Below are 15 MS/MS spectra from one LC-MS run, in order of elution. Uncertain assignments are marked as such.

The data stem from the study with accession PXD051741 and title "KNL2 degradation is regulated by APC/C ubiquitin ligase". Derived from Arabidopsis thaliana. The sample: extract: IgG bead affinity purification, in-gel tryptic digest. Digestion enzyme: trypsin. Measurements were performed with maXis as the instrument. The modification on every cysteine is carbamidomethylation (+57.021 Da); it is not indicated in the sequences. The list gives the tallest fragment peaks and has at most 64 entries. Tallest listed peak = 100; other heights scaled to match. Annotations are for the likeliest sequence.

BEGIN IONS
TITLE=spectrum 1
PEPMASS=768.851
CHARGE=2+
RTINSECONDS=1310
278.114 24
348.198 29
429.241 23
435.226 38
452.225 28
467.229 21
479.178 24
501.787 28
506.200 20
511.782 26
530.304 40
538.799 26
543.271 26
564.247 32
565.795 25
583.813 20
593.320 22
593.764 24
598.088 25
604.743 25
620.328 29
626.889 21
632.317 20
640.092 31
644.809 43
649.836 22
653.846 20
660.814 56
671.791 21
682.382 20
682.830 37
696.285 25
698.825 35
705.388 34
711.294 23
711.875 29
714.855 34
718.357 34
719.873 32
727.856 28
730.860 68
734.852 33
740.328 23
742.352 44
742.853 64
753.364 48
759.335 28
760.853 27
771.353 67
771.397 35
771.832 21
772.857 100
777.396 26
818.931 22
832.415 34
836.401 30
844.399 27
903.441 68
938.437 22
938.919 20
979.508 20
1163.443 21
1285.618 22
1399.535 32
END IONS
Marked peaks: none
Peptide call: unassigned

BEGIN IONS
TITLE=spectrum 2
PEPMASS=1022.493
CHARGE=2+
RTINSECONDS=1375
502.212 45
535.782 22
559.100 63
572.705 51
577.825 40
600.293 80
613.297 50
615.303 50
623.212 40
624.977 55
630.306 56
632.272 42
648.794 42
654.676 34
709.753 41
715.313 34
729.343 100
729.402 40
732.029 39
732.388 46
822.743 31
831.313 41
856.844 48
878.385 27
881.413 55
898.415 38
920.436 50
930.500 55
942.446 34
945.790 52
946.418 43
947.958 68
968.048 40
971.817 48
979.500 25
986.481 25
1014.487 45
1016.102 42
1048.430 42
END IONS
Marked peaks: none
Peptide call: not identified

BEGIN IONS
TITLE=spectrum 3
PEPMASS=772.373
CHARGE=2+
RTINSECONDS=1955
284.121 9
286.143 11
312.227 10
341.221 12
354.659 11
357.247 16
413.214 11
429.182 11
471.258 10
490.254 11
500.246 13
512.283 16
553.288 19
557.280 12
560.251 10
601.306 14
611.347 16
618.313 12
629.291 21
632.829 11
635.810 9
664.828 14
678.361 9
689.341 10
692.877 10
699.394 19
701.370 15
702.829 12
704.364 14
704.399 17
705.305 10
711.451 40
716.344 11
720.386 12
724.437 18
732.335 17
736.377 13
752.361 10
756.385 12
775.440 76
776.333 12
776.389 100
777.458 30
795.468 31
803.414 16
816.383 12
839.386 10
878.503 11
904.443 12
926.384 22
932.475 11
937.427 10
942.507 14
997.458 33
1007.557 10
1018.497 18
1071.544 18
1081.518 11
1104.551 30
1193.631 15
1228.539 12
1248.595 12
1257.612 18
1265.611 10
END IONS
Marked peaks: 795.468 = y(7), 777.458 = y(7)-18, 724.437 = y(6), 1257.612 = y(11), 1071.544 = y(9), 611.347 = y(5), 512.283 = y(4), 664.828 = y(12)^2, 942.507 = y(8), 632.829 = y(12)-64^2, 878.503 = y(8)-64
Peptide call: AGSAGEEM(+15.99)ALVDHLK
Probability: 99%

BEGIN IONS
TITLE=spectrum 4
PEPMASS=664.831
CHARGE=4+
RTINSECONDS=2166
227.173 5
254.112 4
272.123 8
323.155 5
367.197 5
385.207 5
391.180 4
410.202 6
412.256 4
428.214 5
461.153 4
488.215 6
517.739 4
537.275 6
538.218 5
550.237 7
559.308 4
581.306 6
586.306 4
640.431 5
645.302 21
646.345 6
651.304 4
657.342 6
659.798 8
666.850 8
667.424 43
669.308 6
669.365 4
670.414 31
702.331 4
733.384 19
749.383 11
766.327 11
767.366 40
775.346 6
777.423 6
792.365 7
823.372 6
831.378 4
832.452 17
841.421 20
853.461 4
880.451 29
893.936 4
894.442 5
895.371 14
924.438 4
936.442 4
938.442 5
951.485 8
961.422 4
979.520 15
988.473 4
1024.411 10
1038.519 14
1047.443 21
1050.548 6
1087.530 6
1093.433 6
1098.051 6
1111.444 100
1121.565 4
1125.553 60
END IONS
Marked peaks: 645.302 = y(5), 841.421 = y(7), 749.383 = y(13)^2, 272.123 = b(3), 581.306 = y(5)-64, 777.423 = y(7)-64, 323.155 = y(5)^2, 367.197 = b(4)-18, 385.207 = b(4), 894.442 = y(8)-18, 254.112 = b(3)-18, 893.936 = y(16)^2
Peptide call: SPSLPTTVSSSDPHLTHAPVPM(+15.99)EPR
Probability: 90%

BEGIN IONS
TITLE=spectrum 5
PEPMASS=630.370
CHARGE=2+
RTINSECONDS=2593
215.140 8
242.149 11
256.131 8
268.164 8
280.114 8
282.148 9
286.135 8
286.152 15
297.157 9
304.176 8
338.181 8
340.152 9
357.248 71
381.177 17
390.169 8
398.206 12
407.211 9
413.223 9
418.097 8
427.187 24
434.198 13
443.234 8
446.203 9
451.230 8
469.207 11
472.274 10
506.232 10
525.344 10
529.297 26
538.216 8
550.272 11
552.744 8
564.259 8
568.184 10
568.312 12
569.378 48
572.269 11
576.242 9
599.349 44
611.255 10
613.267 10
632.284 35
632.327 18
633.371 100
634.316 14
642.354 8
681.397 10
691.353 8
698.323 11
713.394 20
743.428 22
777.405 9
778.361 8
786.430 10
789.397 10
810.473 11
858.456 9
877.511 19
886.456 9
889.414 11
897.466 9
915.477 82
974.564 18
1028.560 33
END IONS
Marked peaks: 1028.560 = y(10)-17, 877.511 = y(8), 974.564 = y(9), 215.140 = b(2), 268.164 = b(3)-18
Peptide call: LTAPAQTAVLFK
Probability: 65%

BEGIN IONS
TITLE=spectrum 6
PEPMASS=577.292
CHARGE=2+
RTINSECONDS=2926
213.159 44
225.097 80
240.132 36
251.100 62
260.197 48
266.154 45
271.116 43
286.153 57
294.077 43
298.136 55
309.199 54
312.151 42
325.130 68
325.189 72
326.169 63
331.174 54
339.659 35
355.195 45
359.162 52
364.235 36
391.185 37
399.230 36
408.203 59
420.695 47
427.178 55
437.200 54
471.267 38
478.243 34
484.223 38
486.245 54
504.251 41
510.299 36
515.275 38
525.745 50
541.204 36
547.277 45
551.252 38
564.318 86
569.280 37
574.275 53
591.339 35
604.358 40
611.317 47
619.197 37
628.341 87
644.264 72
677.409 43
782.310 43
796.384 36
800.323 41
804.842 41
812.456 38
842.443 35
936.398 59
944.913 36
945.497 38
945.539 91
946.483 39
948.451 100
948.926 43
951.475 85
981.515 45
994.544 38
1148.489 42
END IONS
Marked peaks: none
Peptide call: no reliable match

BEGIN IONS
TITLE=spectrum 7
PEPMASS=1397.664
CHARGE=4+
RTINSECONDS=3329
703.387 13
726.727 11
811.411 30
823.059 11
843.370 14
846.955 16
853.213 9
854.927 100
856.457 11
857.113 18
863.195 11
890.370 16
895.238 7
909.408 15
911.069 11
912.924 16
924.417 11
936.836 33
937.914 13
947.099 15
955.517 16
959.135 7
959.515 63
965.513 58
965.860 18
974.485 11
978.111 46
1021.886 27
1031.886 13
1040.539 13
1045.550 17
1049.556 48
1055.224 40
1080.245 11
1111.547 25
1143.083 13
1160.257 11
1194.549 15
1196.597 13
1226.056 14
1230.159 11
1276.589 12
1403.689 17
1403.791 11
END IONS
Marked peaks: none
Peptide call: no confident match

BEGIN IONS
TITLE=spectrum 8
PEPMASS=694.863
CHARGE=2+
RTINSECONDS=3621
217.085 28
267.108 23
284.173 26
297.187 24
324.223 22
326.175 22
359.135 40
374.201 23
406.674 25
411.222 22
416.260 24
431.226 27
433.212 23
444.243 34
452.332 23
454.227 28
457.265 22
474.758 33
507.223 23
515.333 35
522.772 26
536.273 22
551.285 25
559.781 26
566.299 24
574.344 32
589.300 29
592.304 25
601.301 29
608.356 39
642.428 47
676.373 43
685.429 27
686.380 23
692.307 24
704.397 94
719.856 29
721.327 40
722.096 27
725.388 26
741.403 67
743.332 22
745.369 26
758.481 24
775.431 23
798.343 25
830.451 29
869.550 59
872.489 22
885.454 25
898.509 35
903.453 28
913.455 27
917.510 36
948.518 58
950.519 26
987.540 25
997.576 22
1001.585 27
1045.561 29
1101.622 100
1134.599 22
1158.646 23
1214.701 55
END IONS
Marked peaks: none
Peptide call: unassigned

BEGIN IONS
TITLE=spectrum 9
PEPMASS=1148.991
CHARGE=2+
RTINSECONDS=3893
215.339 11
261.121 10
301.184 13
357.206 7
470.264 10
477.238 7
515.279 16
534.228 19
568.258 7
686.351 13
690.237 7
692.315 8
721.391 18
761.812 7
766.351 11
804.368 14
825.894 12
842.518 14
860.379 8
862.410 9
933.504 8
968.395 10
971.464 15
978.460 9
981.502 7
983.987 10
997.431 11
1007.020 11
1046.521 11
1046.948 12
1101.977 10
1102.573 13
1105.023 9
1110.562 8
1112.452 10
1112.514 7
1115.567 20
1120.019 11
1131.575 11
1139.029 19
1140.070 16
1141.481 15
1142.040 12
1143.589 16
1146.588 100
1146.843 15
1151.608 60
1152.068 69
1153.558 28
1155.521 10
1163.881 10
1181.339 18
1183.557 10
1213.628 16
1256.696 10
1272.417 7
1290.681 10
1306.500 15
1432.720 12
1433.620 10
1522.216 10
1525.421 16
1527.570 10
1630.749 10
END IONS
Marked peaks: none
Peptide call: no peptide assigned

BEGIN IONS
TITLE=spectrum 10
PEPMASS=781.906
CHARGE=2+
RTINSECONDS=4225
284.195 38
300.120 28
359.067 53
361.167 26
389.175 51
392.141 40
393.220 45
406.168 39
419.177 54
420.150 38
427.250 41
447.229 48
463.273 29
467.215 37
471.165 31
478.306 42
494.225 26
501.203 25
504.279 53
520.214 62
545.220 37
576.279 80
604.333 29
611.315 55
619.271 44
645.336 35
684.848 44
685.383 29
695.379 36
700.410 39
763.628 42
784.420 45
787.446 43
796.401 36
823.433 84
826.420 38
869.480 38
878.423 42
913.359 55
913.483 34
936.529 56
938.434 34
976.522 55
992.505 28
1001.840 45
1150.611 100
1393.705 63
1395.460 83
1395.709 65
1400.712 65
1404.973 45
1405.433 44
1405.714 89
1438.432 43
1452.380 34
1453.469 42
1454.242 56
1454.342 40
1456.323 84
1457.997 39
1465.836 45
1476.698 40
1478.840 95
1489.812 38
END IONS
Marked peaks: 1150.611 = y(9), 823.433 = y(6), 936.529 = y(7), 300.120 = b(3)
Peptide call: SDPIDVLYIWDVK
Probability: 55%

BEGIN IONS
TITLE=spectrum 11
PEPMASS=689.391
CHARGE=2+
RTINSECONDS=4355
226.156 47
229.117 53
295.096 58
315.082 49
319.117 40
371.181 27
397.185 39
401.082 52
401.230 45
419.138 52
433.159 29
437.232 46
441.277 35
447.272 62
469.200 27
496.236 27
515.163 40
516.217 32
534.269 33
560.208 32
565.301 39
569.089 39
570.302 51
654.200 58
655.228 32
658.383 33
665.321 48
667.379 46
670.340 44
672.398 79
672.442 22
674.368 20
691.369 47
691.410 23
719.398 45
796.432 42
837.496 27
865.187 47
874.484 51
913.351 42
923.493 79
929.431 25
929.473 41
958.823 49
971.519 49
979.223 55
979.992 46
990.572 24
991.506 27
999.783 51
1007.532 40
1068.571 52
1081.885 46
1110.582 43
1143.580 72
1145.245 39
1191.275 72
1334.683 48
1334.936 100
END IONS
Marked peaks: 923.493 = y(8), 229.117 = b(2), 874.484 = b(8), 226.156 = y(2)-18, 719.398 = y(6)
Peptide call: DLLLGFNTFLPK
Probability: 50%

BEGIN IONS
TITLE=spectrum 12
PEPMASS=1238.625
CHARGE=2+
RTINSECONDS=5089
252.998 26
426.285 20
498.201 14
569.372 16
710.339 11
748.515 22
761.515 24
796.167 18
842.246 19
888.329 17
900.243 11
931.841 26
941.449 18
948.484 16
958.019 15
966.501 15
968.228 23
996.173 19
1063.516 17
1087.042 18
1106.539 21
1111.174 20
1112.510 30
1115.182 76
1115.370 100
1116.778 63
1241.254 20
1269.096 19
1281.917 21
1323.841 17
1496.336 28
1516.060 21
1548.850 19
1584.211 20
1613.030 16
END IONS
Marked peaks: none
Peptide call: no peptide assigned

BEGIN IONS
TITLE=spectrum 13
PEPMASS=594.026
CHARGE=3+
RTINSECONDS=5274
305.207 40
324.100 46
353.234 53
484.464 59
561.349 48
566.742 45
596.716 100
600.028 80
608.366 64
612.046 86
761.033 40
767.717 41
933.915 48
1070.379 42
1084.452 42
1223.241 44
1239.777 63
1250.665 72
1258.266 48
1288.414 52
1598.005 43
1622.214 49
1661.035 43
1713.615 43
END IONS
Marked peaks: none
Peptide call: not identified

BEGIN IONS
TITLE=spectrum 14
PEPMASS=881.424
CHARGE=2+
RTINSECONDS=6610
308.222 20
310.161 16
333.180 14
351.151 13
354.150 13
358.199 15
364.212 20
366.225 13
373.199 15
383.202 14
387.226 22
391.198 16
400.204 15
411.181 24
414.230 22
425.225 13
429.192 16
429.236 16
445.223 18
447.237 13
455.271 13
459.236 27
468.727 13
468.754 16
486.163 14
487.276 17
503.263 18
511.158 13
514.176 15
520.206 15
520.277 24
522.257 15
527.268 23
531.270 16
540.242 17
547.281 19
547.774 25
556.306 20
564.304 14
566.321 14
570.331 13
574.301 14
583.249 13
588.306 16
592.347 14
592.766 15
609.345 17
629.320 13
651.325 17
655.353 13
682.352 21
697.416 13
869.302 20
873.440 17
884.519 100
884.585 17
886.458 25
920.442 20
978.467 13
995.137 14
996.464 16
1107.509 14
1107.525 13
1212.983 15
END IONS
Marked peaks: none
Peptide call: unknown

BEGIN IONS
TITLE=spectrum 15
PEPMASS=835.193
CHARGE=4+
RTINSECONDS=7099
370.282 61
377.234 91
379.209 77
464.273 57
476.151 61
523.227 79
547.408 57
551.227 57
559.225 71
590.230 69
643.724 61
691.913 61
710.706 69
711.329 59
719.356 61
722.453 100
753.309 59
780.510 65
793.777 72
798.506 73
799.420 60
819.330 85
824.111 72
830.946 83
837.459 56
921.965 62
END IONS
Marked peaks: none
Peptide call: unassigned